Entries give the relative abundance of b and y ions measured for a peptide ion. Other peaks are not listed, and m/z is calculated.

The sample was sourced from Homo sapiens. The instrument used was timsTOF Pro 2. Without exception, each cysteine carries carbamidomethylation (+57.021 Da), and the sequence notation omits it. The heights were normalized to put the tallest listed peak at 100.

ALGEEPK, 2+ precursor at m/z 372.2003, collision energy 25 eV
mass_to_charge 242.150; y 16; ann b3 / mass_to_charge 244.166; y 38; ann y2
mass_to_charge 373.208; y 14; ann y3 / mass_to_charge 500.235; y 7; ann b5
mass_to_charge 502.251; y 11; ann y4 / mass_to_charge 559.272; y 100; ann y5
mass_to_charge 672.356; y 24; ann y6

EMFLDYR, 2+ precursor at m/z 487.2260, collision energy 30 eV
mass_to_charge 261.090; y 18; ann b2 / mass_to_charge 338.182; y 100; ann y2
mass_to_charge 408.159; y 6; ann b3 / mass_to_charge 453.209; y 43; ann y3
mass_to_charge 566.293; y 98; ann y4 / mass_to_charge 713.362; y 75; ann y5
mass_to_charge 844.402; y 14; ann y6

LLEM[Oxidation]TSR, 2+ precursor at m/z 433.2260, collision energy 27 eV
mass_to_charge 227.175; y 35; ann b2 / mass_to_charge 262.151; y 41; ann y2
mass_to_charge 356.218; y 20; ann b3 / mass_to_charge 363.199; y 35; ann y3
mass_to_charge 510.234; y 20; ann y4 / mass_to_charge 604.301; y 39; ann b5
mass_to_charge 639.277; y 100; ann y5 / mass_to_charge 752.361; y 73; ann y6

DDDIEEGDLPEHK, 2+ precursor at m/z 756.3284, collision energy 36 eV
mass_to_charge 231.061; y 6; ann b2 / mass_to_charge 284.172; y 40; ann y2
mass_to_charge 346.088; y 87; ann b3 / mass_to_charge 413.214; y 26; ann y3
mass_to_charge 459.172; y 33; ann b4 / mass_to_charge 510.267; y 100; ann y4
mass_to_charge 588.215; y 53; ann b5 / mass_to_charge 623.351; y 29; ann y5
mass_to_charge 717.257; y 31; ann b6 / mass_to_charge 738.378; y 6; ann y6
mass_to_charge 774.279; y 23; ann b7 / mass_to_charge 795.400; y 56; ann y7
mass_to_charge 889.306; y 26; ann b8 / mass_to_charge 924.442; y 22; ann y8
mass_to_charge 1002.390; y 6; ann b9 / mass_to_charge 1053.485; y 23; ann y9
mass_to_charge 1166.569; y 28; ann y10 / mass_to_charge 1365.544; y 6; ann b12

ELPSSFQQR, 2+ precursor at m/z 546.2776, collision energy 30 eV
mass_to_charge 303.178; y 31; ann y2 / mass_to_charge 340.187; y 61; ann b3
mass_to_charge 431.236; y 17; ann y3 / mass_to_charge 578.305; y 86; ann y4
mass_to_charge 665.337; y 100; ann y5 / mass_to_charge 752.369; y 31; ann y6
mass_to_charge 789.378; y 69; ann b7 / mass_to_charge 849.421; y 49; ann y7
mass_to_charge 917.436; y 47; ann b8 / mass_to_charge 962.505; y 27; ann y8

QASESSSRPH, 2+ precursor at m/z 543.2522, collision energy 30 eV
mass_to_charge 409.231; y 14; ann y3 / mass_to_charge 416.178; y 29; ann b4
mass_to_charge 496.263; y 26; ann y4 / mass_to_charge 583.295; y 81; ann y5
mass_to_charge 670.327; y 100; ann y6 / mass_to_charge 799.369; y 14; ann y7
mass_to_charge 886.401; y 64; ann y8 / mass_to_charge 957.438; y 52; ann y9

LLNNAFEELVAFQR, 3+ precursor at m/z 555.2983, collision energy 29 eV
mass_to_charge 227.175; y 100; ann b2 / mass_to_charge 310.679; y 19; ann y5++
mass_to_charge 450.246; y 21; ann y3 / mass_to_charge 455.261; y 9; ann b4
mass_to_charge 521.283; y 29; ann y4 / mass_to_charge 526.298; y 9; ann b5
mass_to_charge 620.352; y 44; ann y5 / mass_to_charge 673.367; y 10; ann b6
mass_to_charge 733.436; y 24; ann y6 / mass_to_charge 802.409; y 38; ann b7
mass_to_charge 862.478; y 9; ann y7 / mass_to_charge 931.452; y 33; ann b8
mass_to_charge 1044.536; y 9; ann b9

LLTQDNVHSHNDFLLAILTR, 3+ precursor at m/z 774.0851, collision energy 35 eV
mass_to_charge 328.223; y 26; ann b3 / mass_to_charge 389.251; y 43; ann y3
mass_to_charge 456.282; y 38; ann b4 / mass_to_charge 502.335; y 60; ann y4
mass_to_charge 571.309; y 48; ann b5 / mass_to_charge 573.289; y 43; ann b10++
mass_to_charge 573.372; y 26; ann y5 / mass_to_charge 588.343; y 21; ann y10++
mass_to_charge 656.872; y 60; ann y11++ / mass_to_charge 686.456; y 96; ann y6
mass_to_charge 687.823; y 22; ann b12++ / mass_to_charge 700.388; y 59; ann y12++
mass_to_charge 761.358; y 65; ann b13++ / mass_to_charge 768.918; y 41; ann y13++
mass_to_charge 799.540; y 54; ann y7 / mass_to_charge 817.900; y 22; ann b14++
mass_to_charge 818.452; y 47; ann y14++ / mass_to_charge 874.442; y 44; ann b15++
mass_to_charge 875.473; y 26; ann y15++ / mass_to_charge 909.960; y 36; ann b16++
mass_to_charge 921.479; y 25; ann b8 / mass_to_charge 932.987; y 100; ann y16++
mass_to_charge 946.608; y 71; ann y8 / mass_to_charge 997.016; y 39; ann y17++
mass_to_charge 1008.511; y 10; ann b9 / mass_to_charge 1047.540; y 91; ann y18++
mass_to_charge 1073.568; y 41; ann b19++ / mass_to_charge 1104.082; y 13; ann y19++
mass_to_charge 1175.678; y 11; ann y10

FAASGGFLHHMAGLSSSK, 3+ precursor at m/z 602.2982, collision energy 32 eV
mass_to_charge 219.113; y 5; ann b2 / mass_to_charge 234.145; y 5; ann y2
mass_to_charge 290.150; y 4; ann b3 / mass_to_charge 321.177; y 19; ann y3
mass_to_charge 377.182; y 17; ann b4 / mass_to_charge 390.700; y 28; ann y8++
mass_to_charge 408.209; y 39; ann y4 / mass_to_charge 459.229; y 27; ann y9++
mass_to_charge 521.293; y 10; ann y5 / mass_to_charge 527.759; y 41; ann y10++
mass_to_charge 578.314; y 41; ann y6 / mass_to_charge 584.301; y 39; ann y11++
mass_to_charge 638.293; y 10; ann b7 / mass_to_charge 642.801; y 23; ann b13++
mass_to_charge 649.352; y 51; ann y7 / mass_to_charge 657.835; y 18; ann y12++
mass_to_charge 686.346; y 25; ann y13++ / mass_to_charge 714.856; y 100; ann y14++
mass_to_charge 751.377; y 23; ann b8 / mass_to_charge 758.372; y 47; ann y15++
mass_to_charge 780.392; y 14; ann y8 / mass_to_charge 793.891; y 74; ann y16++
mass_to_charge 829.409; y 47; ann y17++ / mass_to_charge 829.891; y 25; ann b17++
mass_to_charge 917.451; y 19; ann y9 / mass_to_charge 1054.510; y 20; ann y10
mass_to_charge 1167.594; y 10; ann y11

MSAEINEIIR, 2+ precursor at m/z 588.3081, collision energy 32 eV
mass_to_charge 219.080; y 14; ann b2 / mass_to_charge 288.203; y 26; ann y2
mass_to_charge 290.117; y 16; ann b3 / mass_to_charge 401.287; y 34; ann y3
mass_to_charge 419.159; y 29; ann b4 / mass_to_charge 530.330; y 45; ann y4
mass_to_charge 532.244; y 22; ann b5 / mass_to_charge 644.373; y 100; ann y5
mass_to_charge 646.286; y 6; ann b6 / mass_to_charge 757.457; y 100; ann y6
mass_to_charge 775.329; y 11; ann b7 / mass_to_charge 886.499; y 42; ann y7
mass_to_charge 888.413; y 12; ann b8 / mass_to_charge 957.536; y 48; ann y8
mass_to_charge 1044.568; y 40; ann y9

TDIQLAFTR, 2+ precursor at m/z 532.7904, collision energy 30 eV
mass_to_charge 217.082; y 50; ann b2 / mass_to_charge 330.166; y 33; ann b3
mass_to_charge 423.235; y 44; ann y3 / mass_to_charge 458.225; y 45; ann b4
mass_to_charge 494.272; y 100; ann y4 / mass_to_charge 571.309; y 34; ann b5
mass_to_charge 607.356; y 87; ann y5 / mass_to_charge 735.415; y 36; ann y6
mass_to_charge 789.414; y 8; ann b7 / mass_to_charge 848.499; y 49; ann y7
mass_to_charge 963.526; y 40; ann y8

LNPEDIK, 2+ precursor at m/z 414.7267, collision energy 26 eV
mass_to_charge 260.197; y 27; ann y2 / mass_to_charge 375.224; y 26; ann y3
mass_to_charge 504.266; y 33; ann y4 / mass_to_charge 569.257; y 6; ann b5
mass_to_charge 601.319; y 100; ann y5 / mass_to_charge 715.362; y 29; ann y6

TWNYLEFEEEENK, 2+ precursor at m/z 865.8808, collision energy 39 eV
mass_to_charge 261.156; y 30; ann y2 / mass_to_charge 288.134; y 43; ann b2
mass_to_charge 390.198; y 60; ann y3 / mass_to_charge 402.177; y 100; ann b3
mass_to_charge 519.241; y 30; ann y4 / mass_to_charge 565.241; y 70; ann b4
mass_to_charge 648.284; y 28; ann y5 / mass_to_charge 678.325; y 30; ann b5
mass_to_charge 777.326; y 24; ann y6 / mass_to_charge 807.367; y 18; ann b6
mass_to_charge 924.395; y 52; ann y7 / mass_to_charge 954.436; y 16; ann b7
mass_to_charge 1053.437; y 75; ann y8 / mass_to_charge 1166.521; y 9; ann y9
mass_to_charge 1212.521; y 16; ann b9 / mass_to_charge 1329.584; y 15; ann y10
mass_to_charge 1443.627; y 15; ann y11